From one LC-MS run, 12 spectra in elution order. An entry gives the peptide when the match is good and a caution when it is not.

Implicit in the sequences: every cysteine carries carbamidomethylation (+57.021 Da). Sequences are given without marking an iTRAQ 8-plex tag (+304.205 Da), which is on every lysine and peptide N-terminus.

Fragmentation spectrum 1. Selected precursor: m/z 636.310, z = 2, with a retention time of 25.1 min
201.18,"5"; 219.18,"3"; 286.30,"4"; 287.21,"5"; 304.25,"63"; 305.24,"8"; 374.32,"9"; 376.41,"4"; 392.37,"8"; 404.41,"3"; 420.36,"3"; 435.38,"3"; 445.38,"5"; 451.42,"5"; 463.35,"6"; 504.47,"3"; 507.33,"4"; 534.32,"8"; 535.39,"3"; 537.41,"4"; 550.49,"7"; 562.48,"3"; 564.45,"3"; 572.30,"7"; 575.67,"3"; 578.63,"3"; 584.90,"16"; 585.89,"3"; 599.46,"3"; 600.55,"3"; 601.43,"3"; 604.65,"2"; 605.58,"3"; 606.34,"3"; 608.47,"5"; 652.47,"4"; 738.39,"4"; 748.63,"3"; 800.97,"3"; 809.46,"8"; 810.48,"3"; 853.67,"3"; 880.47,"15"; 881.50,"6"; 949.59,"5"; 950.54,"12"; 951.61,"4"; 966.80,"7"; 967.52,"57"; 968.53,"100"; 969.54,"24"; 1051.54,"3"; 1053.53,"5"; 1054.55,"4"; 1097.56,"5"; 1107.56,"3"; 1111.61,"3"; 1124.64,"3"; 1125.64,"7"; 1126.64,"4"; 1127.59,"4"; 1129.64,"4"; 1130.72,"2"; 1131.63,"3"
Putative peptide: SAATW(+31.99)DER - fairly confident, 85%
Matched intensity: 55%
Fragment ions: 286.30 -> y_2-H2O; 287.21 -> y_2-NH3; 304.25 -> y_2; 392.37 -> b_1; 435.38 -> a_2; 445.38 -> b_2-H2O; 463.35 -> b_2; 534.32 -> b_3; 535.39 -> b_3 M+1; 738.39 -> y_5; 809.46 -> y_6; 810.48 -> y_6 M+1; 880.47 -> y_7; 881.50 -> y_7 M+1; 950.54 -> b_6-H2O; 951.61 -> b_6-H2O M+1; 968.53 -> b_6; 969.54 -> b_6 M+1; 1097.56 -> b_7

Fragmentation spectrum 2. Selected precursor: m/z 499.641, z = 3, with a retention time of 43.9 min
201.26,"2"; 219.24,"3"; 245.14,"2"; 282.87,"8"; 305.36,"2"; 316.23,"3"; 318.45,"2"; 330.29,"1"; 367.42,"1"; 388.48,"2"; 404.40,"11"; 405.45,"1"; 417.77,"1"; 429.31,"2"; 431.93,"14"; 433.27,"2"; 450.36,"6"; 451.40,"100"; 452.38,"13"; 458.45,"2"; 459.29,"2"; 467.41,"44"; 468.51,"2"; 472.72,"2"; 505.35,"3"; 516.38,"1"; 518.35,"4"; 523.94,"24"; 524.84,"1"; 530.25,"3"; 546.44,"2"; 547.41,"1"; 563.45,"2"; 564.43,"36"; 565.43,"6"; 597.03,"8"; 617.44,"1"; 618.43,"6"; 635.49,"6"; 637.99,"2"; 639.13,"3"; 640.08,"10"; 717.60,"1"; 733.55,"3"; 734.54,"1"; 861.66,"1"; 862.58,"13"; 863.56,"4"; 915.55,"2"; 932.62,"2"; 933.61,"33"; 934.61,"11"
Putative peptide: VTLDEAIK - confident, 99%
Matched intensity: 80%; Specificity: one end was not made by the enzyme
Fragment ions: 282.87 -> y_2++; 404.40 -> b_1; 405.45 -> b_1 M+1; 431.93 -> b_5++; 451.40 -> y_1; 452.38 -> y_1 M+1; 458.45 -> b_6-H2O++; 467.41 -> b_6++; 505.35 -> b_2; 523.94 -> b_7++; 546.44 -> y_2-H2O; 564.43 -> y_2; 565.43 -> y_2 M+1; 635.49 -> y_3; 733.55 -> b_4; 734.54 -> b_4 M+1; 862.58 -> b_5; 863.56 -> b_5 M+1; 933.61 -> b_6; 934.61 -> b_6 M+1

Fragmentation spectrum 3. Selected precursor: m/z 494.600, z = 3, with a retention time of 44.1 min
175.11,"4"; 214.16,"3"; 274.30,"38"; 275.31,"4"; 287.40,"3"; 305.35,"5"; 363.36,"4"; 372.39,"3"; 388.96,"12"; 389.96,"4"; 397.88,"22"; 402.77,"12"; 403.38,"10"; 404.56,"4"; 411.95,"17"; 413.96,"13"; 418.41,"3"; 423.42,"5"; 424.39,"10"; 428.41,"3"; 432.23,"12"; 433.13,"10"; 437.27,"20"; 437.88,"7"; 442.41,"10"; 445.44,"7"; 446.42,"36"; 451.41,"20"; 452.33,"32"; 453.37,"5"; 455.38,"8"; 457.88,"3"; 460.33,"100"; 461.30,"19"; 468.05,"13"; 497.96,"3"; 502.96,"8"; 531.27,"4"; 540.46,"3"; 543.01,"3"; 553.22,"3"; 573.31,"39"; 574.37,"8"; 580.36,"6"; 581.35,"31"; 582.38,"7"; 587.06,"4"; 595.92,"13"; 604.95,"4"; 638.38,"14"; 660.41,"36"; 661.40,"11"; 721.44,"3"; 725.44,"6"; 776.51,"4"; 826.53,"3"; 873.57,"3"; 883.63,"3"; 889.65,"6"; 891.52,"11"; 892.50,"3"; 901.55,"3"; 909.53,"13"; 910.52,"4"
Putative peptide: FEGTT(-18.01)SLGEVR - leaning, 70%; alternatively FEGT(-18.01)TSLGEVR - doubtful, 15%
The fragments leave the site open.
Fragment ions (best match): 175.11 -> y_1; 274.30 -> y_2; 287.40 -> y_5++; 372.39 -> y_7++; 402.77 -> b_5-H2O++; 411.95 -> b_5++; 413.96 -> y_8-H2O++; 424.39 -> a_1; 442.41 -> y_9-H2O++ or y_4-H2O; 446.42 -> b_6-H2O++; 451.41 -> y_9++; 452.33 -> b_1; 453.37 -> b_1 M+1; 455.38 -> b_6++; 460.33 -> y_4; 461.30 -> y_4 M+1; 540.46 -> b_8++; 573.31 -> y_5; 574.37 -> y_5 M+1; 581.35 -> b_2; 582.38 -> b_2 M+1; 595.92 -> b_9-H2O++; 604.95 -> b_9++; 638.38 -> b_3; 660.41 -> y_6; 661.40 -> y_6 M+1; 721.44 -> b_4-H2O; 725.44 -> y_7-H2O; 826.53 -> y_8-H2O; 891.52 -> b_6-H2O; 892.50 -> b_6-H2O M+1; 901.55 -> y_9; 909.53 -> b_6; 910.52 -> b_6 M+1

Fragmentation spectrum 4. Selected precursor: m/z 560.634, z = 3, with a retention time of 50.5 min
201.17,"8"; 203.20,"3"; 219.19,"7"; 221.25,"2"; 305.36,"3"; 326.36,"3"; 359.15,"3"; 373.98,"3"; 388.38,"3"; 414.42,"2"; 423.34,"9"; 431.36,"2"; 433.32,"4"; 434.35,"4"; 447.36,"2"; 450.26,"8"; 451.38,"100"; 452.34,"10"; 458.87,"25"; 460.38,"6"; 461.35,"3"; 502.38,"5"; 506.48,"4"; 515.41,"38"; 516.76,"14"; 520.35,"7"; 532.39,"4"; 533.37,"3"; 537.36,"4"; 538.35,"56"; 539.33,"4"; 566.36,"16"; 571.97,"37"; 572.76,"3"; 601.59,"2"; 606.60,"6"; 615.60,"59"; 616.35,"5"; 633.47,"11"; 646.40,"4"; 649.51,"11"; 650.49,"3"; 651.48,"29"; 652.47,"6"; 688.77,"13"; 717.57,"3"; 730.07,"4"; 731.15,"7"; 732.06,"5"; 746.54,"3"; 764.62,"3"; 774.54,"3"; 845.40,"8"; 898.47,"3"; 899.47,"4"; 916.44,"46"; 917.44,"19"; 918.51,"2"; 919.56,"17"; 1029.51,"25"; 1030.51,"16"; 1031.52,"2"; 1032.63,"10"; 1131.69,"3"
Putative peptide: GQRAGGTPNM(+15.99)AAAR isolated at M+2 - leaning, 65%; alternatively GQRAGGTP(+15.99)NMAAAR isolated at M+2 - doubtful, 10%
The fragments leave the site open.
Fragment ions (best match): 373.98 -> y_7++; 388.38 -> y_4; 515.41 -> b_8++; 516.76 -> y_11++; 571.97 -> b_9++; 646.40 -> b_3; 649.51 -> y_6; 650.49 -> y_6 M+1; 717.57 -> b_4; 774.54 -> b_5; 1029.51 -> b_8; 1030.51 -> b_8 M+1; 1032.63 -> y_11

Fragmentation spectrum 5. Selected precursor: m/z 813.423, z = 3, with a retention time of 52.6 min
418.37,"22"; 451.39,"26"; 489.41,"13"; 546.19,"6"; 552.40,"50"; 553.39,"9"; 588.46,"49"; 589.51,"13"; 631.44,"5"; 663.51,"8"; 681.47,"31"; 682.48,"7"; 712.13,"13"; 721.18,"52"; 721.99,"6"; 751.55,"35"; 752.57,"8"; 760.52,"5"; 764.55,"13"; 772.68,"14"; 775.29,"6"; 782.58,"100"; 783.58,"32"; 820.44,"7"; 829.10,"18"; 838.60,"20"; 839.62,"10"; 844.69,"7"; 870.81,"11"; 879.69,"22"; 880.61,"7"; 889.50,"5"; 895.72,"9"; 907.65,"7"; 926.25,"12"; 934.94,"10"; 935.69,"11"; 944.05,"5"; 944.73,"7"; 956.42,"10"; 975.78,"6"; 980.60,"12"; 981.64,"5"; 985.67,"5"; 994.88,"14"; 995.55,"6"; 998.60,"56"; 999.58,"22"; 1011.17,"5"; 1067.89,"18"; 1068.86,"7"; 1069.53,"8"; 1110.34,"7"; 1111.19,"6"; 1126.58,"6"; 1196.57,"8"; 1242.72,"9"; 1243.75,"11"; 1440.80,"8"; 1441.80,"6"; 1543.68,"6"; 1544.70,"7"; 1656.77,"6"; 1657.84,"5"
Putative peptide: IAVYSCPFD(-18.01)GM(+15.99)ITETK - fairly confident, 85%
Matched intensity: 83%
Fragment ions: 418.37 -> b_1; 451.39 -> y_1; 489.41 -> b_2; 552.40 -> y_2; 553.39 -> y_2 M+1; 588.46 -> b_3; 589.51 -> b_3 M+1; 663.51 -> y_9-H2O++ or y_3-H2O; 681.47 -> y_3; 682.48 -> y_3 M+1; 712.13 -> y_10-H2O++; 721.18 -> y_10++; 751.55 -> b_4; 752.57 -> b_4 M+1; 764.55 -> y_4-H2O; 772.68 -> b_11++; 782.58 -> y_4; 783.58 -> y_4 M+1; 829.10 -> b_12++; 838.60 -> b_5; 839.62 -> b_5 M+1; 844.69 -> y_12++; 879.69 -> b_13++; 895.72 -> y_5; 926.25 -> y_13++; 934.94 -> b_14-H2O++; 944.05 -> b_14++; 975.78 -> y_14++; 980.60 -> b_6-H2O; 981.64 -> b_6-H2O M+1; 985.67 -> b_15-H2O++; 994.88 -> b_15++; 998.60 -> b_6; 999.58 -> b_6 M+1; 1011.17 -> y_15++; 1196.57 -> y_8; 1242.72 -> b_8; 1440.80 -> y_10; 1441.80 -> y_10 M+1; 1543.68 -> b_11; 1544.70 -> b_11 M+1; 1656.77 -> b_12; 1657.84 -> b_12 M+1

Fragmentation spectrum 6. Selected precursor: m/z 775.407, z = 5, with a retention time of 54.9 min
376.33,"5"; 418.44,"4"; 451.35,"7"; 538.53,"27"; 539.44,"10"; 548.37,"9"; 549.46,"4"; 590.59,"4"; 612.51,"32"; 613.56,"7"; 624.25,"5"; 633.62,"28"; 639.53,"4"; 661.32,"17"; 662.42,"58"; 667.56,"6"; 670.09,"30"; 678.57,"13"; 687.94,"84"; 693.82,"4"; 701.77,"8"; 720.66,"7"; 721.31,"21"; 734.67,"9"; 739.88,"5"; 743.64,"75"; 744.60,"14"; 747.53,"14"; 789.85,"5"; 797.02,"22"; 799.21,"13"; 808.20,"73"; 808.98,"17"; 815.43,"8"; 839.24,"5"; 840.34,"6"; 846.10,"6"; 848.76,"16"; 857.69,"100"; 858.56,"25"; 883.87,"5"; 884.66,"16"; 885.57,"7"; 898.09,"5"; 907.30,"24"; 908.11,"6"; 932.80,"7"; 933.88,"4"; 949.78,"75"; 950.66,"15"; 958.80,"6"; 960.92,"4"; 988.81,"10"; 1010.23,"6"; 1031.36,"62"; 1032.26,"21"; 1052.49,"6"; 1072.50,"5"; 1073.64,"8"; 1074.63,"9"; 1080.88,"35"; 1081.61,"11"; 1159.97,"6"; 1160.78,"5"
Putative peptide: VEHINLHPE(-18.01)LDGQEYVVEFDFPGKDSIR - tentative, 45%; alternatively VE(-18.01)HINLHPELDGQEYVVEFDFPGKDSIR - doubtful, 25%; alternatively VEHINLHPELD(-18.01)GQEYVVEFDFPGKDSIR - doubtful, 10%
The fragments leave the site open.
Fragment ions (best match): 376.33 -> a_1; 612.51 -> y_8++; 633.62 -> b_14+++; 678.57 -> b_9++; 687.94 -> b_15+++; 743.64 -> y_10++; 808.20 -> y_11++; 857.69 -> y_12++; 907.30 -> y_13++; 949.78 -> b_14++; 988.81 -> y_14++; 1031.36 -> b_15++; 1080.88 -> b_16++

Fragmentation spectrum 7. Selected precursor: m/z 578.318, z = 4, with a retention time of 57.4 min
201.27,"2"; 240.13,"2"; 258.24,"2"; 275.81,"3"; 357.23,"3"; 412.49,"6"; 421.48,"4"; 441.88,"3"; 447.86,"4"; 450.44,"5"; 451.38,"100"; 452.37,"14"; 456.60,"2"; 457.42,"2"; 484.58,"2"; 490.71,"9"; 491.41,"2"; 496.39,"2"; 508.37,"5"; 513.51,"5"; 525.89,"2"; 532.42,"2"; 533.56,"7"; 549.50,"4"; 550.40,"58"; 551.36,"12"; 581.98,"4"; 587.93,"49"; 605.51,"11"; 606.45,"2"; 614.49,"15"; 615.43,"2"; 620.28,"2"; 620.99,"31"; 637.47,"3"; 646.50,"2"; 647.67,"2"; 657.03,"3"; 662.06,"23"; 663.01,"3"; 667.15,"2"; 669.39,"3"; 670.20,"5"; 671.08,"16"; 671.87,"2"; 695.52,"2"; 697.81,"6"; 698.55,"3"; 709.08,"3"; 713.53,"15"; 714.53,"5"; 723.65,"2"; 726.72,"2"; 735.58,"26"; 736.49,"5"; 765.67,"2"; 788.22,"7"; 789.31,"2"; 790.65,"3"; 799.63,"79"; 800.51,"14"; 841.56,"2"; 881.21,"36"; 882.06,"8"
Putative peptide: N(+0.98)HQNLLDSLEQYVK - tentative, 50%; alternatively NHQN(+0.98)LLDSLEQYVK - doubtful, 35%
The fragments leave the site open.
Fragment ions (best match): 451.38 -> y_1; 452.37 -> y_1 M+1; 550.40 -> y_2; 551.36 -> y_2 M+1; 605.51 -> b_8-H2O++; 614.49 -> b_8++; 662.06 -> b_9-H2O++; 671.08 -> b_9++; 713.53 -> y_3; 714.53 -> y_3 M+1; 735.58 -> b_10++; 799.63 -> b_11++ or b_4; 841.56 -> y_4; 881.21 -> b_12++

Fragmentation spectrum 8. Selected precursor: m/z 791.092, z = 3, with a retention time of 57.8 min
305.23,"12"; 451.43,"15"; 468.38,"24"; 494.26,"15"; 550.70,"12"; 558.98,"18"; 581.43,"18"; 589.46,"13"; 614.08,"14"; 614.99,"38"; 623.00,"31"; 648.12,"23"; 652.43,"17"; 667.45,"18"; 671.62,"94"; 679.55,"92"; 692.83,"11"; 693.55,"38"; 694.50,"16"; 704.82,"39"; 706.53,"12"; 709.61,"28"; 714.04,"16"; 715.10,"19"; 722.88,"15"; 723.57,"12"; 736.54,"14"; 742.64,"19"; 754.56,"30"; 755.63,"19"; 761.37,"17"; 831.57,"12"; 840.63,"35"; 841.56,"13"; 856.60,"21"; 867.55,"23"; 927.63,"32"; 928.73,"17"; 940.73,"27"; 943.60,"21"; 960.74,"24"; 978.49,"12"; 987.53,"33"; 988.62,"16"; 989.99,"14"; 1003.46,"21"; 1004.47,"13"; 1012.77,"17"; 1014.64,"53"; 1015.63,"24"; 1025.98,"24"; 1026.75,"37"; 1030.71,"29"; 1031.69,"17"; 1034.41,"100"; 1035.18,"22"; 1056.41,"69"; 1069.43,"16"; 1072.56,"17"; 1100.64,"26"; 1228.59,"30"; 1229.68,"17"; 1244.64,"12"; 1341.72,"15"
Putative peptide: YLSM(+31.99)DGLQISSFKLE - fairly confident, 85%
Matched intensity: 36%
Fragment ions: 468.38 -> b_1; 558.98 -> b_7++; 581.43 -> b_2; 614.08 -> b_8-H2O++; 623.00 -> b_8++; 679.55 -> b_9++; 693.55 -> y_3; 694.50 -> y_3 M+1; 722.88 -> b_10++; 831.57 -> b_4; 840.63 -> y_4; 841.56 -> y_4 M+1; 927.63 -> y_5; 928.73 -> y_5 M+1; 943.60 -> y_14-H2O++; 1003.46 -> b_6; 1004.47 -> b_6 M+1; 1014.64 -> y_6; 1015.63 -> y_6 M+1; 1056.41 -> b_13++; 1244.64 -> b_8

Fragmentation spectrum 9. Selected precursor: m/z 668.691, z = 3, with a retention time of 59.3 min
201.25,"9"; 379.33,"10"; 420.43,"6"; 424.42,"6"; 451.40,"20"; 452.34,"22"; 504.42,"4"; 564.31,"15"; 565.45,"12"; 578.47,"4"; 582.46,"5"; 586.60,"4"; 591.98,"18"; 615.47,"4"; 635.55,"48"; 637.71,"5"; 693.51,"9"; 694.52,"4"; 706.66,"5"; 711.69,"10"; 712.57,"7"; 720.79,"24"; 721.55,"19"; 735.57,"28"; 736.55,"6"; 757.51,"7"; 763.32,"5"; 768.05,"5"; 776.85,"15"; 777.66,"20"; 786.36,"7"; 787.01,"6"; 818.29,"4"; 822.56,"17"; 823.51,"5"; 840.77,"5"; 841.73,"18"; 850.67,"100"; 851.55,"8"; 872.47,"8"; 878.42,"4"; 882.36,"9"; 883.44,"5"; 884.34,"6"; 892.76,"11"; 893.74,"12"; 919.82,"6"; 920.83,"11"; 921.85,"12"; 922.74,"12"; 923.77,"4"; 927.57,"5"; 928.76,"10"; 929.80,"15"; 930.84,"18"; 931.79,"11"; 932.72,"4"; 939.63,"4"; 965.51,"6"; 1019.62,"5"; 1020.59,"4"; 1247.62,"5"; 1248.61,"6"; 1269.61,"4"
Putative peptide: none found

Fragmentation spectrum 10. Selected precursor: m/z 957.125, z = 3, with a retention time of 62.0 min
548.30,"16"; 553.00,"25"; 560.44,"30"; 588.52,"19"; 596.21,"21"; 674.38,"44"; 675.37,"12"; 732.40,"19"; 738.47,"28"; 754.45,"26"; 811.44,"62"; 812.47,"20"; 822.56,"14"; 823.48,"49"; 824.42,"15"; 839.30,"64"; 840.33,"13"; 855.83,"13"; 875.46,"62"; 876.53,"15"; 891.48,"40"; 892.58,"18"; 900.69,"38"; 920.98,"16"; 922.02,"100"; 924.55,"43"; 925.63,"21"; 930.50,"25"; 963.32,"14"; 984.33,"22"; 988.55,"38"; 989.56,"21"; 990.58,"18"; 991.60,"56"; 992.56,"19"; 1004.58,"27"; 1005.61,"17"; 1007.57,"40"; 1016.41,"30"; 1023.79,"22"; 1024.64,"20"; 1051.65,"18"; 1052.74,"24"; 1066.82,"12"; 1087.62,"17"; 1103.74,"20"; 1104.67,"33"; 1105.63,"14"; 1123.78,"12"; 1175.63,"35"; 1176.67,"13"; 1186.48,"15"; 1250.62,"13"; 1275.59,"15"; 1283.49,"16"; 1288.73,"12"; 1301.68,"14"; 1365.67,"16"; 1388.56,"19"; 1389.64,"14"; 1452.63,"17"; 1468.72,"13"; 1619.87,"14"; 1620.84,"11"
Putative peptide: no confident match

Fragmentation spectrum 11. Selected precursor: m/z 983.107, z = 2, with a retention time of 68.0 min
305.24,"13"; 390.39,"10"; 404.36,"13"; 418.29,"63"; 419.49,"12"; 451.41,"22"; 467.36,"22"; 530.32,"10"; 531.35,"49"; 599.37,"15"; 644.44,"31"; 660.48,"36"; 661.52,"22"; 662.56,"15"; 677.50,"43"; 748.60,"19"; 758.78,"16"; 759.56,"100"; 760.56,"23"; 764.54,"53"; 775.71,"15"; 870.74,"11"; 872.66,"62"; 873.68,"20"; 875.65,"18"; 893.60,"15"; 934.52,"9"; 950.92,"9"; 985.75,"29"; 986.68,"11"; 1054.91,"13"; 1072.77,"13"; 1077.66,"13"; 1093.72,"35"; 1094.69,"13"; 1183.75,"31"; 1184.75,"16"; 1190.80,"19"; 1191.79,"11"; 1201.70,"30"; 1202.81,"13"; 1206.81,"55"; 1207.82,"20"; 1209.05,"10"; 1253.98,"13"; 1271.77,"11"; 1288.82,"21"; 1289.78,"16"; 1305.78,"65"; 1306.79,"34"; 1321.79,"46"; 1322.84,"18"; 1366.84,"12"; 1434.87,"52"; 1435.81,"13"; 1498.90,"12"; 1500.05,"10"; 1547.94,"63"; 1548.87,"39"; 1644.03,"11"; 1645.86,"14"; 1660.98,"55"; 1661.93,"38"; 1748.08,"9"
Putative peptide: IILDLISESP(+15.99)IK - leaning, 75%
Fragment ions: 390.39 -> a_1; 418.29 -> b_1; 451.41 -> y_1; 531.35 -> b_2; 644.44 -> b_3; 660.48 -> y_3-NH3; 677.50 -> y_3; 759.56 -> b_4; 760.56 -> b_4 M+1; 764.54 -> y_4; 872.66 -> b_5; 873.68 -> b_5 M+1; 875.65 -> y_5-H2O; 893.60 -> y_5; 985.75 -> b_6; 986.68 -> b_6 M+1; 1072.77 -> b_7; 1093.72 -> y_7; 1094.69 -> y_7 M+1; 1183.75 -> b_8-H2O; 1184.75 -> b_8-H2O M+1; 1201.70 -> b_8; 1202.81 -> b_8 M+1; 1206.81 -> y_8; 1207.82 -> y_8 M+1; 1288.82 -> b_9; 1289.78 -> b_9 M+1; 1321.79 -> y_9; 1322.84 -> y_9 M+1; 1434.87 -> y_10; 1435.81 -> y_10 M+1; 1547.94 -> y_11; 1548.87 -> y_11 M+1

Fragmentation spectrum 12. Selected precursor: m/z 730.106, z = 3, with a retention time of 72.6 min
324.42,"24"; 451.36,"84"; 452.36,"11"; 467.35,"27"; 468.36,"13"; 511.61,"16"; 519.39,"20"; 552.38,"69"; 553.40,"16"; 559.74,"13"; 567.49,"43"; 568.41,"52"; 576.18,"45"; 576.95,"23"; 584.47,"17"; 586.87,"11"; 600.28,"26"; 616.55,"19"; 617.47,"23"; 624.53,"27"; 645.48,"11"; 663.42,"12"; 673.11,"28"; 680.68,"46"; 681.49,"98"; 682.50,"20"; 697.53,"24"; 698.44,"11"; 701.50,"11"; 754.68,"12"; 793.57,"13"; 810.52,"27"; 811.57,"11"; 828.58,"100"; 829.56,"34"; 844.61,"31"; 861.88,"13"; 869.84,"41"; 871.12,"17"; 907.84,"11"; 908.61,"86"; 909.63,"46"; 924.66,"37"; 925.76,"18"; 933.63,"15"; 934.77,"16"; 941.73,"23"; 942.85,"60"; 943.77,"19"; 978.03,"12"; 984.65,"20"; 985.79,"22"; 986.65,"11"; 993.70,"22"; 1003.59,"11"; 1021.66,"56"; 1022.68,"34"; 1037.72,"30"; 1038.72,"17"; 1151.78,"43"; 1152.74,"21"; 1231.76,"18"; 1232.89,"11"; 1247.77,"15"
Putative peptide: YVILDIP(+15.99)LLFETK - leaning, 65%
Fragment ions: 451.36 -> y_1; 452.36 -> y_1 M+1; 511.61 -> b_6++; 552.38 -> y_2; 553.40 -> y_2 M+1; 567.49 -> b_2; 584.47 -> y_7++; 624.53 -> b_8++; 681.49 -> y_3; 682.50 -> y_3 M+1; 754.68 -> b_10++; 793.57 -> b_4; 828.58 -> y_4; 829.56 -> y_4 M+1; 869.84 -> b_12++; 908.61 -> b_5; 909.63 -> b_5 M+1; 941.73 -> y_5; 1021.66 -> b_6; 1022.68 -> b_6 M+1; 1247.77 -> b_8

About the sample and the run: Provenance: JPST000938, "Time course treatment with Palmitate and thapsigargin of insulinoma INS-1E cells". The biological material was derived from Rattus rattus. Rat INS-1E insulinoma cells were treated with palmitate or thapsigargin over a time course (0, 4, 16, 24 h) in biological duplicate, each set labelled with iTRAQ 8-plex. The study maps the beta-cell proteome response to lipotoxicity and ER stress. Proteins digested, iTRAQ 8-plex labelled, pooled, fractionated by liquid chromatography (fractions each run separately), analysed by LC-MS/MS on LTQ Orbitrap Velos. The sample was digested using trypsin. Spectra were recorded on LTQ Orbitrap Velos using CID fragmentation. The fragment scans are low resolution (about ±0.5 m/z).